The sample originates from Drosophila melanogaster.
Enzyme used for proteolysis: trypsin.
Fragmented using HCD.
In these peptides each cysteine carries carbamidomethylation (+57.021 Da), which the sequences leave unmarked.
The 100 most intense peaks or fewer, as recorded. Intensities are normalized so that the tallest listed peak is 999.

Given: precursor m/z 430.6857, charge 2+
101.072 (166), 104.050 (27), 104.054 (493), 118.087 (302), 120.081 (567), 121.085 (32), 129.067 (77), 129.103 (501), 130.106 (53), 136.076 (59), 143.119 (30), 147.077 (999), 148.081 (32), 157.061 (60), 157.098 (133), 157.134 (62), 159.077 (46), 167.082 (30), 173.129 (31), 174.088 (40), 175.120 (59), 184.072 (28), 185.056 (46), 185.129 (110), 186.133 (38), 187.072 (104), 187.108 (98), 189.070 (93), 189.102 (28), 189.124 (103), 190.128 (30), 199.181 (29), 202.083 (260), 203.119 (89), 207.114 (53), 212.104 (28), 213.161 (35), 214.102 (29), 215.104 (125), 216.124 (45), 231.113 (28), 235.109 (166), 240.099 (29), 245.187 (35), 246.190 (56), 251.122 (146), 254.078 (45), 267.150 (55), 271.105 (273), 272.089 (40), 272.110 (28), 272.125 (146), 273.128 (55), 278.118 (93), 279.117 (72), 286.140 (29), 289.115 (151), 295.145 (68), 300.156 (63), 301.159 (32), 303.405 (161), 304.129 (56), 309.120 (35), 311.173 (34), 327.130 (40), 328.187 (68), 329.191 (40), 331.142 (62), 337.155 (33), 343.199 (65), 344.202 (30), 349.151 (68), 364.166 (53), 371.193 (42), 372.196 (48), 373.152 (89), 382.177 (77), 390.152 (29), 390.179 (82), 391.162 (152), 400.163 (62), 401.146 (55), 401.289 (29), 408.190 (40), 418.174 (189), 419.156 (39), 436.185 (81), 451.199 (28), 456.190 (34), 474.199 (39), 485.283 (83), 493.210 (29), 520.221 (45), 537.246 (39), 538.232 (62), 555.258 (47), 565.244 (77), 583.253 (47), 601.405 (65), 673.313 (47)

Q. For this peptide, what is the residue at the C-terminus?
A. That is alanine (A).

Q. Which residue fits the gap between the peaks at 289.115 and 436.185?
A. Observed difference: 147.070. Matching residue: phenylalanine (F). Residue mass: 147.068.

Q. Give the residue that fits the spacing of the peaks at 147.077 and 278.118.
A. That is a gap of 131.041, so it matches methionine (M) (residue mass 131.040).

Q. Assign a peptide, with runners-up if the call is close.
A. SNSFFMGA, 95%

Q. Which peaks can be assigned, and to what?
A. 104.054 -> imm. M | 120.081 -> imm. F | 121.085 -> imm. F M+1 | 129.067 -> y2-H2O | 147.077 -> y2 | 148.081 -> y2 M+1 | 174.088 -> a2 | 184.072 -> b2-H2O | 185.056 -> b2-NH3 | 202.083 -> b2 | 271.105 -> b3-H2O | 272.089 -> b3-NH3 | 272.110 -> b3-H2O M+1 | 278.118 -> y3 | 289.115 -> b3 | 331.142 -> internal NSF-H2O | 349.151 -> internal NSF | 364.166 -> internal SFF-H2O | 382.177 -> internal SFF | 408.190 -> a4 | 418.174 -> b4-H2O | 419.156 -> b4-NH3 | 436.185 -> b4 | 555.258 -> a5 | 565.244 -> b5-H2O | 583.253 -> b5

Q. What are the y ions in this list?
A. y2 and y3.

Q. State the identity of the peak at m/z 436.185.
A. Assignment for m/z 436.185: b4, i.e. the first 4 residues (SNSF), charge 1+.

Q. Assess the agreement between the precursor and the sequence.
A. Theoretical m/z 430.6840; mass error +4.0 ppm.